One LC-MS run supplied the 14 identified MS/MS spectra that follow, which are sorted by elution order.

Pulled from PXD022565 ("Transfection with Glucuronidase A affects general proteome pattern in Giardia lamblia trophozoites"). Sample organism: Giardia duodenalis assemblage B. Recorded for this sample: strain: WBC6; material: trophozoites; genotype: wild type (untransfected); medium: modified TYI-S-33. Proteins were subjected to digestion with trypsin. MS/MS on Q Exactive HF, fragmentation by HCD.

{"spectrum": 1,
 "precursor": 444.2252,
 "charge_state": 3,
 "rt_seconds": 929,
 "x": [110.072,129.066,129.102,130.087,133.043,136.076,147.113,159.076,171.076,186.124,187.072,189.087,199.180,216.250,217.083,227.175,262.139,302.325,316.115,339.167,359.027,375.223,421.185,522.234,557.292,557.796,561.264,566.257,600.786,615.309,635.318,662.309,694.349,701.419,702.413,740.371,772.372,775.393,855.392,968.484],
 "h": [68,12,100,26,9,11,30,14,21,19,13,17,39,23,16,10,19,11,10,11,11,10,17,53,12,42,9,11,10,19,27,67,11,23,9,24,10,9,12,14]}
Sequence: TDSANRPVDIDK
Estimated confidence: strong, 90%
Also possible: none
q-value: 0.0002 | Residues whose order the peaks leave open: S3-D9
Assigned peaks:
mz,ion
129.10,y1-H2O
130.09,y1-NH3
147.11,y1
189.09,a2
217.08,b2
262.14,y2
375.22,y3
557.80,y10 2+
615.31,y11 2+
Probable co-eluting peptide: KDAELHITGGC[Carbamidomethyl]K, charge 3, m/z 443.56; its peaks: y4 421.19, y5 522.23, b5 557.29, y6 635.32, b6 694.35, y7 772.37

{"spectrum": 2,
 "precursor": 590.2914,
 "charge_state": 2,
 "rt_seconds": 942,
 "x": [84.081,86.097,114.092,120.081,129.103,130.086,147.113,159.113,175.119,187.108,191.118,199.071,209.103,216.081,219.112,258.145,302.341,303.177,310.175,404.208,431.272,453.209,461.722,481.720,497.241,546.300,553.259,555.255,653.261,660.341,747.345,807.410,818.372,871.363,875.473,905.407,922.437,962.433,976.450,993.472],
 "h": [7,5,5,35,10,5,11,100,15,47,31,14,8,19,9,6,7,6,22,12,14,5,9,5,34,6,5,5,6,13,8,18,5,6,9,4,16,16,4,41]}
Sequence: SVADFNDKQR
Estimated confidence: very strong, 99%
Also possible: none
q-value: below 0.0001 | Residues whose order the peaks leave open: S1-V2
Assigned peaks:
mz,ion
84.08,immonium K-NH3
120.08,immonium F
159.11,a2
175.12,y1
187.11,b2
258.15,b3
303.18,y2
404.21,y6 2+
431.27,y3
453.21,y7-NH3 2+
461.72,y7 2+
497.24,y8 2+
546.30,y4
660.34,y5
807.41,y6
905.41,y7-NH3
922.44,y7
976.45,y8-NH3
993.47,y8
Probable co-eluting peptide: AFGSAGHAGDYK, charge 2, m/z 590.77; its peaks: y1 147.11, b2 219.11, y2 310.18, y5 553.26, y7 747.35, b10 871.36, y10 962.43

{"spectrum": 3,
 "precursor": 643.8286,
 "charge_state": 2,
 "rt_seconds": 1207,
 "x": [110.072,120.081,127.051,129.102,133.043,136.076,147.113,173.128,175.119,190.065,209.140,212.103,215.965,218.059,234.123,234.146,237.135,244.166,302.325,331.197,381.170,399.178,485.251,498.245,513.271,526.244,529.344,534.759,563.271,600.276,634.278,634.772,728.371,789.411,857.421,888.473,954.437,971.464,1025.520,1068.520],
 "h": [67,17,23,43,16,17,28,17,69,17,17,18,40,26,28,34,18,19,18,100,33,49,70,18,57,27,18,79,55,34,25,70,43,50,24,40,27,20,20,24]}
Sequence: NFHVVDQNVSK
Estimated confidence: very strong, 99%
Also possible: none
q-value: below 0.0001 | Residues whose order the peaks leave open: N1-F2, V5-N8
Assigned peaks:
mz,ion
110.07,immonium H
120.08,immonium F
129.10,y1-H2O
147.11,y1
234.12,a2
234.15,y2
381.17,b3-H2O
399.18,b3
498.25,b4
513.27,y9 2+
789.41,y7
888.47,y8
954.44,b8
1025.52,y9

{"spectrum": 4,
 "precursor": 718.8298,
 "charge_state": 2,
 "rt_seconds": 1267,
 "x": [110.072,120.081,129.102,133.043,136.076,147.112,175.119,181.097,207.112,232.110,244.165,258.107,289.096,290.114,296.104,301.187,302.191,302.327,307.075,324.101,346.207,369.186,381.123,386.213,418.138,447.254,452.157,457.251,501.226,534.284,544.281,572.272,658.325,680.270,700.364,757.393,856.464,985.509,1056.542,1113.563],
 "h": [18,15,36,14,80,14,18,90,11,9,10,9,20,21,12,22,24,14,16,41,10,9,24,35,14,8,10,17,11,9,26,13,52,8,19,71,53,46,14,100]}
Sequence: YC[Carbamidomethyl]GAEVVNSAPNR
Estimated confidence: very strong, 99%
Also possible: none
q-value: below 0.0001 | Residues whose order the peaks leave open: Y1-C2, P11-N12
Assigned peaks:
mz,ion
133.04,immonium C(cam)
136.08,immonium Y
175.12,y1
258.11,internal GAE
289.10,internal C[Carbamidomethyl]GA
296.10,a2
324.10,b2
369.19,y3-NH3
381.12,b3
386.21,y3
418.14,internal C[Carbamidomethyl]GAE
452.16,b4
457.25,y4
544.28,y5
658.33,y6
680.27,b6
757.39,y7
856.46,y8
985.51,y9
1056.54,y10
1113.56,y11

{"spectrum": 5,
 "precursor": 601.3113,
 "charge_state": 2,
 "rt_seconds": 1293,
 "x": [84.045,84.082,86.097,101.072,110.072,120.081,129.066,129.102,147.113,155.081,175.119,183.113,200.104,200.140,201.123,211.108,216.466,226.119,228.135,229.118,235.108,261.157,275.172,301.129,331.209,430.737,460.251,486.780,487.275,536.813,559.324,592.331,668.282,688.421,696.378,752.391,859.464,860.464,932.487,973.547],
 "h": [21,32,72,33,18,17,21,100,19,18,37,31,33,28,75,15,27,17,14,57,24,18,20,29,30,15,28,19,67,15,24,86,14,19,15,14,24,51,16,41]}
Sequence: QVLDQEIDNK
Estimated confidence: strong, 90%
Also possible: none
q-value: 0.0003 | Residues whose order the peaks leave open: Q1-V2, L3-D8
Assigned peaks:
mz,ion
84.05,immonium E-H2O
84.08,immonium K-NH3
86.10,immonium L/I
101.07,a1
129.10,y1-H2O
147.11,y1
200.14,a2
211.11,b2-NH3
228.14,b2
261.16,y2

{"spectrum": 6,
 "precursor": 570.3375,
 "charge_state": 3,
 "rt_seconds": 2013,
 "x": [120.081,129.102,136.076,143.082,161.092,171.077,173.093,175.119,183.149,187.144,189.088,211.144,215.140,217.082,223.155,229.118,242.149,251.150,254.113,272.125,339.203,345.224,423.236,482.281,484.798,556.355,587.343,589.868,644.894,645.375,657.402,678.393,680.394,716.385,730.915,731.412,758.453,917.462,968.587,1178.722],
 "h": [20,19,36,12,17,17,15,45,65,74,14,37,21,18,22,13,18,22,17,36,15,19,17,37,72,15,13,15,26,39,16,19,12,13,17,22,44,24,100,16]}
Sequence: TSTIQPIPLTTGPVKR
Estimated confidence: strong, 90%
Also possible: none
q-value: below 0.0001 | Residues whose order the peaks leave open: T1-S2, T3-Q5, P6-I7, P8-L9, G12-K15
Assigned peaks:
mz,ion
161.09,a2
171.08,b2-H2O
175.12,y1
183.15,internal PI-CO
187.14,internal TI-CO
189.09,b2
211.14,internal PI
215.14,internal TI
242.15,internal IQ
272.13,b3-H2O
339.20,internal IQP
484.80,y9 2+
556.36,y5
589.87,y11 2+
644.89,y12-H2O 2+
645.38,y12-NH3 2+
657.40,y6
758.45,y7
968.59,y9
1178.72,y11

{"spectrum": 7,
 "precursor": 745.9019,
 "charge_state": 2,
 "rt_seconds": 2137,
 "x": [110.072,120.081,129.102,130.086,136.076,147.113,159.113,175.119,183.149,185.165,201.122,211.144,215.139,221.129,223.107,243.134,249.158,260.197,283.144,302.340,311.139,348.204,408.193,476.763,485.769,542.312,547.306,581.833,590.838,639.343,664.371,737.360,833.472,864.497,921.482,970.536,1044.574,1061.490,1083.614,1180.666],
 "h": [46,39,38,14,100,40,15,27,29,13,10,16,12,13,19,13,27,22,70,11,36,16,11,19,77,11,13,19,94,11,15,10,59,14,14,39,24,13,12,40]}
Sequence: YFPLHSSLASQIK
Estimated confidence: very strong, 99%
Also possible: none
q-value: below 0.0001 | Residues whose order the peaks leave open: S6-Q11
Assigned peaks:
mz,ion
110.07,immonium H
120.08,immonium F
129.10,y1-H2O
130.09,y1-NH3
136.08,immonium Y
147.11,y1
183.15,internal PL-CO
201.12,internal SL
211.14,internal PL
260.20,y2
283.14,a2
311.14,b2
348.20,internal PLH
408.19,b3
476.76,y9-H2O 2+
485.77,y9 2+
542.31,y10 2+
581.83,y11-H2O 2+
590.84,y11 2+
664.37,y12 2+
833.47,y8
970.54,y9
1083.61,y10
1180.67,y11

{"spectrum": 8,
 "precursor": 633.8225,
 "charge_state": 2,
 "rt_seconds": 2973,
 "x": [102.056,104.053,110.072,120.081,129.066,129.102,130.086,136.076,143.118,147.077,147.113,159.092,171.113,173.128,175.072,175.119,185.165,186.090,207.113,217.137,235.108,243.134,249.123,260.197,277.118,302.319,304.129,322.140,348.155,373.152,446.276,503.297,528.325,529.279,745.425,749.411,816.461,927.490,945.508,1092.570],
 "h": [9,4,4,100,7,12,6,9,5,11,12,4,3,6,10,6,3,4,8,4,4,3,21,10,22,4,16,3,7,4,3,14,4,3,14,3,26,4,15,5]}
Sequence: SSFEALEGWLK
Estimated confidence: very strong, 99%
Also possible: none
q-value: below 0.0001 | Residues whose order the peaks leave open: L6-E7
Assigned peaks:
mz,ion
102.06,immonium E
120.08,immonium F
129.10,y1-H2O
130.09,y1-NH3
147.08,a2
147.11,y1
159.09,immonium W
175.07,b2
207.11,internal SF-CO
235.11,internal SF
243.13,internal LE
249.12,internal FE-CO
260.20,y2
277.12,internal FE
304.13,b3-H2O
322.14,b3
348.16,internal FEA
373.15,internal EGW
446.28,y3
503.30,y4
745.43,y6
816.46,y7
927.49,y8-H2O
945.51,y8
1092.57,y9

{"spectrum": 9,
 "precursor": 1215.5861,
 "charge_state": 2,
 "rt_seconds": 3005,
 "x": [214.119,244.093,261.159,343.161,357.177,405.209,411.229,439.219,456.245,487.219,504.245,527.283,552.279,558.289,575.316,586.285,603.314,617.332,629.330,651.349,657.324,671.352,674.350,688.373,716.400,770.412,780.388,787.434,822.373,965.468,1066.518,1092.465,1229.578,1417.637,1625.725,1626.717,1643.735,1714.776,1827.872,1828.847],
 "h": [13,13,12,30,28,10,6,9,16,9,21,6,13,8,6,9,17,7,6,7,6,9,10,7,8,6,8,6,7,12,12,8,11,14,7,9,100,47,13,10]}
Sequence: VNELFIAPEGMYTGQEVFSGNK
Estimated confidence: very strong, 99%
Also possible: none
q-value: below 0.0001 | Residues whose order the peaks leave open: V1-N2, P8-E9, G10-M11, G14-Q15, S19-G20, N21-K22
Assigned peaks:
mz,ion
214.12,b2
244.09,internal NE
261.16,y2
343.16,b3
357.18,internal NEL
405.21,y4
439.22,b4-NH3
456.25,b4
504.25,internal NELF
552.28,y5
575.32,a5
586.29,b5-NH3
603.31,b5
651.35,y6
716.40,b6
770.41,b7-NH3
780.39,y7
787.43,b7
822.37,y15 2+
965.47,y9
1066.52,y10
1229.58,y11
1417.64,y13
1625.73,y15-H2O
1626.72,y15-NH3
1643.74,y15
1714.78,y16
1827.87,y17

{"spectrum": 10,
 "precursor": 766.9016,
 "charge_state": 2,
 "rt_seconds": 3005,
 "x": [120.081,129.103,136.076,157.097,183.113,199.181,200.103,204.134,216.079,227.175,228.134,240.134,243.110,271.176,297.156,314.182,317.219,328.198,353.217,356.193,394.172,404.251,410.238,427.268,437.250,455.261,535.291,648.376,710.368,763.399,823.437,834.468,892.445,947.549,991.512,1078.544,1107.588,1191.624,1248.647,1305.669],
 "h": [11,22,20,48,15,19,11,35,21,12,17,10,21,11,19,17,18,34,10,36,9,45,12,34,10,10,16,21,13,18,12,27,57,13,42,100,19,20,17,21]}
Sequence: VGAGGLSVEDLMSLGK
Estimated confidence: very strong, 99%
Also possible: none
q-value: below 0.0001 | Residues whose order the peaks leave open: V1-G2, G15-K16
Assigned peaks:
mz,ion
129.10,a2
157.10,b2
204.13,y2
228.13,b3
243.11,internal GAGG
317.22,y3
404.25,y4
427.27,a6
437.25,b6-H2O
455.26,b6
535.29,y5
648.38,y6
763.40,y7
892.45,y8
991.51,y9
1078.54,y10
1191.62,y11
1248.65,y12
1305.67,y13

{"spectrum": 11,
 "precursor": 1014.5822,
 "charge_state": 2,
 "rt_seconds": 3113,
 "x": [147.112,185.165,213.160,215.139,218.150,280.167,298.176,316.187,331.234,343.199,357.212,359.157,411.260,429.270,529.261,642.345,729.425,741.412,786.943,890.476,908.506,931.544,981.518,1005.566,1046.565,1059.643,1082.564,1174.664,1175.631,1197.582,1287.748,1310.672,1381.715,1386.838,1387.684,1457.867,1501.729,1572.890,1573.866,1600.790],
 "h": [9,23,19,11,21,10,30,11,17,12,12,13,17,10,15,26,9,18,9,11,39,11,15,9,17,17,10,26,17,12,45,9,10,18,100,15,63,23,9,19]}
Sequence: VISGVDAVIDKDLATSLLAK
Estimated confidence: very strong, 99%
Also possible: none
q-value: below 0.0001 | Residues whose order the peaks leave open: V1-I2, S3-G4, D12-L17
Assigned peaks:
mz,ion
147.11,y1
185.17,a2
213.16,b2
218.15,y2
331.23,y3
357.21,b4
359.16,internal DKD
642.35,b7
729.43,y14 2+
741.41,b8
786.94,y15 2+
908.51,y18 2+
931.54,y9
1059.64,y10
1174.66,y11
1287.75,y12
1457.87,y14
1572.89,y15
Probable co-eluting peptide: LTTLVNPDEGVTELMVAAR, charge 2, m/z 1015.03; its peaks: b2 215.14, b3 316.19, b4 429.27, y8 890.48, y10 1046.57, y13 1387.68, y14 1501.73, y15 1600.79

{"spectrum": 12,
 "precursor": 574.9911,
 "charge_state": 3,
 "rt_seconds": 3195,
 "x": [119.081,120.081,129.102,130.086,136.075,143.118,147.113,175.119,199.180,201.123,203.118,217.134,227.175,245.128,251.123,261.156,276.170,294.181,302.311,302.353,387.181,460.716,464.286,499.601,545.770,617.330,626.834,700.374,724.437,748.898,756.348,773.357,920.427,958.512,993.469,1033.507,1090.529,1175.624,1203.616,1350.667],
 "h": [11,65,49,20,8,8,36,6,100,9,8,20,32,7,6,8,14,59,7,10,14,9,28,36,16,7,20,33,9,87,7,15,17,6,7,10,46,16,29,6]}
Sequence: LLPFQREDFIGIFK
Estimated confidence: very strong, 99%
Also possible: none
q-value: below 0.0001 | Residues whose order the peaks leave open: Q5-D8, F9-I10, G11-I12
Assigned peaks:
mz,ion
120.08,immonium F
129.10,y1-H2O
130.09,y1-NH3
147.11,y1
199.18,a2
217.13,internal PF-CO
227.18,b2
245.13,internal PF
276.17,y2-H2O
294.18,y2
464.29,y4
499.60,y12 3+
626.83,y10 2+
700.37,y11 2+
724.44,y6
748.90,y12 2+
773.36,internal PFQRED

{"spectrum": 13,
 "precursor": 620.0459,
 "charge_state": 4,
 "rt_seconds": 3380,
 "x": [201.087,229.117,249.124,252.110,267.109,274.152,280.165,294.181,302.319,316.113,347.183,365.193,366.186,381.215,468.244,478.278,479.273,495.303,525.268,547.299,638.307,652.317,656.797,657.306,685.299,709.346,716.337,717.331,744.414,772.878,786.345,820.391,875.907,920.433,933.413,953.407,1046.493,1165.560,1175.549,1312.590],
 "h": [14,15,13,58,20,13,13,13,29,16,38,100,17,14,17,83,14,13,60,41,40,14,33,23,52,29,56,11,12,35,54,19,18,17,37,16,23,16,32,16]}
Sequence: HNILC[Carbamidomethyl]AEDLVHEIFTC[Carbamidomethyl]GSSFK
Estimated confidence: very strong, 99%
Also possible: none
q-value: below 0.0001 | Residues whose order the peaks leave open: H1-N2, L9-V10, F20-K21
Assigned peaks:
mz,ion
201.09,internal AE
229.12,internal DL
249.12,internal FT
252.11,b2
267.11,internal HE
294.18,y2
316.11,internal AED
347.18,b3-H2O
365.19,b3
381.22,y3
468.24,y4
478.28,b4
525.27,y5
638.31,b5
656.80,y11 2+
685.30,y6
709.35,b6
716.34,b12 2+
772.88,b13 2+
786.35,y7
820.39,y14 2+
875.91,y15-H2O 2+
920.43,y16 2+
933.41,y8
953.41,b8
1046.49,y9
1165.56,b10
1175.55,y10
1312.59,y11

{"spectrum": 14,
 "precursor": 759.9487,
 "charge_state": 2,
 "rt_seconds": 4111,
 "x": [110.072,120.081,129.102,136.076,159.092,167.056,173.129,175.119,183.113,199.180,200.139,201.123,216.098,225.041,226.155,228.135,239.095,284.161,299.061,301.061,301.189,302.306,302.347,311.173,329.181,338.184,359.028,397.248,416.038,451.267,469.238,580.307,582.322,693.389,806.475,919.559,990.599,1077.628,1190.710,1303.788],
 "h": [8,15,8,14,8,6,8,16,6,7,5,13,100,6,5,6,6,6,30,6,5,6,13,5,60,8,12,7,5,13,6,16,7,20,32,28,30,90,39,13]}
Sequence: TNLLSAILLELYR
Estimated confidence: very strong, 99%
Also possible: none
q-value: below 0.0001 | Residues whose order the peaks leave open: T1-N2
Assigned peaks:
mz,ion
136.08,immonium Y
173.13,internal LS-CO
175.12,y1
183.11,internal LS-H2O
200.14,internal NL-CO
201.12,internal LS
216.10,b2
228.14,internal NL
301.19,a3
311.17,b3-H2O
329.18,b3
338.18,y2
451.27,y3
580.31,y4
582.32,b6-H2O
693.39,y5
806.48,y6
919.56,y7
990.60,y8
1077.63,y9
1190.71,y10
1303.79,y11